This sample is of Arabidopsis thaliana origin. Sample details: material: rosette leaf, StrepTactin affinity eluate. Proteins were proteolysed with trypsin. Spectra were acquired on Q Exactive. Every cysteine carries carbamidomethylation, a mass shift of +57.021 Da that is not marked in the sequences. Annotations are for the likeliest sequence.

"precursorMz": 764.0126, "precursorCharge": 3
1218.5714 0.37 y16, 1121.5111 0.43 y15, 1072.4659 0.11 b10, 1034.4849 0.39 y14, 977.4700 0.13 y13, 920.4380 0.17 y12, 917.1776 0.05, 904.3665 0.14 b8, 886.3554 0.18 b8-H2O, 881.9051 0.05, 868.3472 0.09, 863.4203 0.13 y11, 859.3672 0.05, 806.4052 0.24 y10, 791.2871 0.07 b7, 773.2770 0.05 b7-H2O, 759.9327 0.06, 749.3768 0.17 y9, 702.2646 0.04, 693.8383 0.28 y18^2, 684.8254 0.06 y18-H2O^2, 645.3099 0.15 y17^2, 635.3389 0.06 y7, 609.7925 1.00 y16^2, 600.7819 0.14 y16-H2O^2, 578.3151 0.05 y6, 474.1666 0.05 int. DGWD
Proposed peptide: TTDGWDDLPAPSGGGGGGGGSAVSSK
Certainty: confident
Modified residues: none
Molecular formula: C94H144N28O39
Share of listed intensity explained: 93%
Bonds covered: 13 of 25
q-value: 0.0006
Order taken from the database: T1-D7, S21-K26